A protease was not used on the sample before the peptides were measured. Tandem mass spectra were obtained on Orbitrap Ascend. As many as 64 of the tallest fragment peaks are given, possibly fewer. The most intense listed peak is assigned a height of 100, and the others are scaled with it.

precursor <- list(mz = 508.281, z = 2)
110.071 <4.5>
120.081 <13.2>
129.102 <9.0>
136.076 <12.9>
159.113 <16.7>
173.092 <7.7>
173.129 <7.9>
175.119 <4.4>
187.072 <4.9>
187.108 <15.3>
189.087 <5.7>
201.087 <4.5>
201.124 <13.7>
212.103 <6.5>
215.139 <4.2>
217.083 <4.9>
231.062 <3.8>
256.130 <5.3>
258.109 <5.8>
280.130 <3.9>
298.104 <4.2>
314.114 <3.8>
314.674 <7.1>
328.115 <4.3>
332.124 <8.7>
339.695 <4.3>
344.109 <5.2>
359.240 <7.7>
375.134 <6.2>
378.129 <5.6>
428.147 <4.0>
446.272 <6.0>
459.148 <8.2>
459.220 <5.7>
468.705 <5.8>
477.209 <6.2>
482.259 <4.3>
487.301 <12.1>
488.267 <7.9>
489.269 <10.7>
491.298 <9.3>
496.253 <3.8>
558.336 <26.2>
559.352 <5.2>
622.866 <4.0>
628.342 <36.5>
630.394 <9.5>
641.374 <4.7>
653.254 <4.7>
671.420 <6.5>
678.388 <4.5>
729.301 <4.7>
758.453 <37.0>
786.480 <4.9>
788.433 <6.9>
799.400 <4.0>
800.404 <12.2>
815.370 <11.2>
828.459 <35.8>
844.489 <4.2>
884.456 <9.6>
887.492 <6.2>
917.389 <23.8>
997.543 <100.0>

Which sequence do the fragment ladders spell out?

Neutral precursor mass: 1014.547 Da, from m/z 508.281 at charge 2+.

From a start of water plus a proton (19.018), the y ions read from the C-terminal end:
y ion 359.240: +340.222 = a gap of unknown composition
y ion 487.301: +128.061 = Q
y ion 558.336: +71.035 = A
y ion 671.420: +113.084 = L/I
y ion 758.453: +87.033 = S
y ion 887.492: +129.039 = E
From the last y ion to the whole peptide (MH+): 128.06 = Q

b ladder, starting at 1.007 for a proton, read from the N-terminus:
b2 258.109: +257.102 = perhaps A + W, or E + Q (order unknown)
b ion 884.456: +626.347 = a gap of unknown composition
Taking water and the last b ion from MH+ leaves 113.09 = L/I

Across the two ladders, b 884.456 to the complement of y 359.240: 227.13 = perhaps A + R, or L/I + N, or Q + V (order unknown)

So far the sequence reads QESLAQ<gap 227.13>L, with masses in place of the unread parts. Leu and Ile weigh the same, so both are written L.

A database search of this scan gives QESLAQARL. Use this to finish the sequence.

- AR: calculated 227.138, observed 227.13
The whole peptide comes to 1014.546 Da, against 1014.547 measured.

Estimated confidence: 0.99
Fragment assignments: 258.109 b2 | 328.115 b3-NH3 | 359.240 y3 | 487.301 y4 | 558.336 y5 | 671.420 y6 | 758.453 y7 | 884.456 b8 | 887.492 y8